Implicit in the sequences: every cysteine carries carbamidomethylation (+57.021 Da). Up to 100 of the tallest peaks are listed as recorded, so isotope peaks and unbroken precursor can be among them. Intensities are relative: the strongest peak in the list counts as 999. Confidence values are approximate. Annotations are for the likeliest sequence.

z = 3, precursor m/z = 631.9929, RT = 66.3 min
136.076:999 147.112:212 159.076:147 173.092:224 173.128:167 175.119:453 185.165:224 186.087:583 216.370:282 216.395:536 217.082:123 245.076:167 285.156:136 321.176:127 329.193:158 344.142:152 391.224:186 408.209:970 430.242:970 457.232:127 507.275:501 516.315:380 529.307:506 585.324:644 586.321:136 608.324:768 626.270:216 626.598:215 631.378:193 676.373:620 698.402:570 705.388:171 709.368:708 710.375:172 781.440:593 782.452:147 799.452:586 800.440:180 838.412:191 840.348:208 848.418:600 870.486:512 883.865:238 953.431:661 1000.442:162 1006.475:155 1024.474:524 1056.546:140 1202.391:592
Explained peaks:
147.112: y1
173.092: internal TA
217.082: internal DE-CO
245.076: internal DE
321.176: y3
344.142: internal LDD
391.224: b7-H2O²⁺
408.209: y4
507.275: y5
585.324: b5
608.324: y6
698.402: b6
709.368: y7
710.375: y7 iso1
781.440: b7-H2O
799.452: b7
838.412: y8
870.486: b8
953.431: y9
1006.475: y10-H2O
1024.474: y10
1056.546: b10
Hits:
1. KLDDLLTAADETTVSSSK (0.99)
Formula: C79H136N20O33 | Precursor mass error: -0.5 ppm | Cleavages seen: 12 of 17 | Measured neutral mass: 1892.957 Da

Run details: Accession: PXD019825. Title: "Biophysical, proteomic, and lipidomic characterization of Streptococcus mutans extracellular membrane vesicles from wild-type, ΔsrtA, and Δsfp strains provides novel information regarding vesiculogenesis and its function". The sample originates from Streptococcus mutans serotype C. Conditions of this sample: material: cytoplasmic membrane; medium: Terleckyj defined medium; genotype: srtA deletion. Protease for the digest: trypsin. Measured on Q Exactive HF.